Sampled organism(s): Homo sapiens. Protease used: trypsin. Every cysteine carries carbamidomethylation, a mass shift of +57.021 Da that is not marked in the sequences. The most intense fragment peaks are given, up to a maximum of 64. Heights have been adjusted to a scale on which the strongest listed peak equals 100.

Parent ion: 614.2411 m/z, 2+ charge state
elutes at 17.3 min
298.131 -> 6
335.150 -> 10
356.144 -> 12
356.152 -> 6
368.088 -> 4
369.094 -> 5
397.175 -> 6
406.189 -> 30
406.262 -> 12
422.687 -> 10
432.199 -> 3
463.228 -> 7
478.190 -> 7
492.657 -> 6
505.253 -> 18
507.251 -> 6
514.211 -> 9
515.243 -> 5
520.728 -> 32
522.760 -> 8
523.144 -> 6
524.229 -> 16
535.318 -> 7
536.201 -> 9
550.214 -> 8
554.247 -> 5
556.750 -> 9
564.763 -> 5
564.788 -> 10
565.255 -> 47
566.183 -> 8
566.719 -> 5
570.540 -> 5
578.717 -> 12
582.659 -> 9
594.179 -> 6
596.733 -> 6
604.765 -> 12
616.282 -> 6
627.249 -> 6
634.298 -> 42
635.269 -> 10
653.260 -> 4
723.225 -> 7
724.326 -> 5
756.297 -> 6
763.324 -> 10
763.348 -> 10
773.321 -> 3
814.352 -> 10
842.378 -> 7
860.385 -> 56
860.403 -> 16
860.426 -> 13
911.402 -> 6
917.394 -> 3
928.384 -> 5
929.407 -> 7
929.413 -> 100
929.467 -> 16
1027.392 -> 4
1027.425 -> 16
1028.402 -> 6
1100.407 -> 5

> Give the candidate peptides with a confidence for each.
AES[Phospho]PEEVACR [confident]

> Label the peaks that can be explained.
- 929.413: y8-H3PO4
- 860.385: y7
- 565.255: precursor-H3PO4++
- 634.298: y5
- 406.189: y3
- 505.253: y4
- 578.717: y9++
- 356.144: internal PEE
- 763.348: y6
- 335.150: y2
- 566.183: a5
- 842.378: y7-H2O
- 723.225: b6
- 523.144: internal ES[Phospho]PE
- 594.179: b5
- 616.282: y5-H2O
- 724.326: b7-H3PO4
- 368.088: b3
- 1027.392: y8

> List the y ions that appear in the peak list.
y2, y3, y4, y5, y6, y7, y8 and y9.

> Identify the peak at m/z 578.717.
m/z 578.717 = y9++; the last 9 residues (ESPEEVACR), charge 2+.

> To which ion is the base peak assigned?
m/z 929.413 is identified as y8-H3PO4, representing the last 8 residues (SPEEVACR), charge 1+ after loss of phosphoric acid.

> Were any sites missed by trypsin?
Missed cleavages: none.